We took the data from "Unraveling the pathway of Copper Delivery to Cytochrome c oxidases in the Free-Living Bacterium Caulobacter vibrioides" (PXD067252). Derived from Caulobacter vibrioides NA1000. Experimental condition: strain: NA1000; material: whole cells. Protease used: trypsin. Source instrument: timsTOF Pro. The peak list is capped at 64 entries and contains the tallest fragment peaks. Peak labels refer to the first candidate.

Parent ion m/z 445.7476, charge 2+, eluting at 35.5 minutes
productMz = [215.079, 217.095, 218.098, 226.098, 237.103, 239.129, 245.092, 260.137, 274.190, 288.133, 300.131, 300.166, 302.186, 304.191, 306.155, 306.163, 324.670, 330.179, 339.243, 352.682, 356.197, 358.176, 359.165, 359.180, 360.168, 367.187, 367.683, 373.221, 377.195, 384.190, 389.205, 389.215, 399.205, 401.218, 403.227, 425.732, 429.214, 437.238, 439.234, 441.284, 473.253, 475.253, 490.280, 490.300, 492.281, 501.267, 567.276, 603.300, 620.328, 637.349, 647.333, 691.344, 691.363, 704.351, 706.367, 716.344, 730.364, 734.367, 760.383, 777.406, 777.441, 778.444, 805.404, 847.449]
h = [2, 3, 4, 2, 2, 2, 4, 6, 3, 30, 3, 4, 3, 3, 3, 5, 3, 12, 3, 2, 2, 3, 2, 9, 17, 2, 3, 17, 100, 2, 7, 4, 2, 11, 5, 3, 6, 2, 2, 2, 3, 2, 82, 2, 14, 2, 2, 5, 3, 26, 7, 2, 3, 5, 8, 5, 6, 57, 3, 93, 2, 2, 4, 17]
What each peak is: 377.195: y3, 777.406: y7, 490.280: y4, 288.133: internal AS[-18.0106]F, 637.349: y5, 373.221: a4, 360.168: y3-NH3, 330.179: internal S[-18.0106]FI, 401.218: b4, 706.367: y6, 389.205: y7++, 306.163: y2, 217.095: internal S[-18.0106]F, 760.383: y7-NH3, 473.253: y4-NH3, 620.328: y5-NH3, 437.238: precursor-NH3++
Possible peptides:
* LAS[-18.0106]FIAMR, probable
Molecular formula: C41H67N11O9S
Theoretical neutral mass: 889.4844 Da
Mass error: -4.2 ppm
Explained intensity: 65%
Backbone bonds with an ion: 6 of 7
Taxon: Caulobacter vibrioides